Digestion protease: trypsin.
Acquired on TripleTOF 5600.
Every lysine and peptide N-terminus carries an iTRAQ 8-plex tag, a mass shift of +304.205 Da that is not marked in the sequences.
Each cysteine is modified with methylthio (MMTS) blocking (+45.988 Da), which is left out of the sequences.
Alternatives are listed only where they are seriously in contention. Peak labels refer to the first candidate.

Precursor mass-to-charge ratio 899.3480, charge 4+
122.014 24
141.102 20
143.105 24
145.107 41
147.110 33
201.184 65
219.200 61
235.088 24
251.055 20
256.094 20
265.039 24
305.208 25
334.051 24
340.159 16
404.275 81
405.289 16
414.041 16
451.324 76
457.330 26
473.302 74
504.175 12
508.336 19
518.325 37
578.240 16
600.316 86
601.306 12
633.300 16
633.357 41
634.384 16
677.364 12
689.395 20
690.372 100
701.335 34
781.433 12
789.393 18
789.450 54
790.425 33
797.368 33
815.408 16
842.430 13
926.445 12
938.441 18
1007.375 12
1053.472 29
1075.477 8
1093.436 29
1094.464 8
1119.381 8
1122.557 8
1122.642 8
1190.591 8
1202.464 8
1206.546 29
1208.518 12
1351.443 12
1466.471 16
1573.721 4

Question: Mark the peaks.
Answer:
mz,ion
451.324,y1
600.316,y2
815.408,y4
1093.436,y6
1206.546,y7
404.275,b1
518.325,b2
633.357,b3
690.372,b4
789.450,b5
938.441,b6
1053.472,b7
1202.464,b8
1351.443,b9
1466.471,b10
926.445,y5-H2O
251.055,int(TC)

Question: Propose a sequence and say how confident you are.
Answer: VNDGVCDCCDGTDEYNSGVICENTCK (prob. 0.99)

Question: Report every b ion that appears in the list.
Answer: b1, b2, b3, b4, b5, b6, b7, b8, b9 and b10.

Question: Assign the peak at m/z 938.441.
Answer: The ion at m/z 938.441 is b6, corresponding to the first 6 residues (VNDGVC), charge 1+.